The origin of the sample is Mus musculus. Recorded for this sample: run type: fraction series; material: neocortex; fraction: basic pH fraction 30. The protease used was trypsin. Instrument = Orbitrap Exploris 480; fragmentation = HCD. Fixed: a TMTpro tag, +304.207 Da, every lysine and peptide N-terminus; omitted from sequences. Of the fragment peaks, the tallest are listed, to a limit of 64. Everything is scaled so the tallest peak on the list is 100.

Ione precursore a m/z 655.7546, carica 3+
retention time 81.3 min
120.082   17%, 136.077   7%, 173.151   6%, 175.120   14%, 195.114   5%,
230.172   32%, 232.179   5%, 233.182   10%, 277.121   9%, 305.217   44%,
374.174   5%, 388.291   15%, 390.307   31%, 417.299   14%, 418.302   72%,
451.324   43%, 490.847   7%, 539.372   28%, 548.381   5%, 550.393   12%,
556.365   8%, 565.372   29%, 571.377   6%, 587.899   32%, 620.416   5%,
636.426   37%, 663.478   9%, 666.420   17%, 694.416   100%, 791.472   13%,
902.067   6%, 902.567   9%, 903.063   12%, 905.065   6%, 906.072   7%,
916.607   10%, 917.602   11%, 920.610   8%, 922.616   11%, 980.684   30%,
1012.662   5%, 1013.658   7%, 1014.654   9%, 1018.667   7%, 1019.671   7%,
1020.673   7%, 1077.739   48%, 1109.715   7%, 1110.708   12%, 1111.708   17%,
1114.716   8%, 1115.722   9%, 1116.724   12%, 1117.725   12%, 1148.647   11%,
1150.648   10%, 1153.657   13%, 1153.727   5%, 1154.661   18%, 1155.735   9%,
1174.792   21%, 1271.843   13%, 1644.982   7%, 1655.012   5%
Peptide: IFEPPPPKK
Confidence: confident
Formula: C76[13C]21H156N14[15N]6O21 | Precursor mass error: +7.1 ppm | Intensity explained: 59% | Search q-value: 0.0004 | Source protein: ATP-dependent RNA helicase DHX15 (Dhx15, O35286) | Location: 400-408
Fragment assignments: Imm-F (120.082), int(PP) (195.114), int(FE) (277.121), whole tag (305.217), int(FEP) (374.174), a1 (390.307), b1 (418.302), y1 (451.324), y3^2 (490.847), y4^2 (539.372), b2 (565.372), y5^2 (587.899), y6^2 (636.426), a3 (666.420), b3 (694.416), b4 (791.472), y3 (980.684), y4 (1077.739), y5 (1174.792), y6 (1271.843)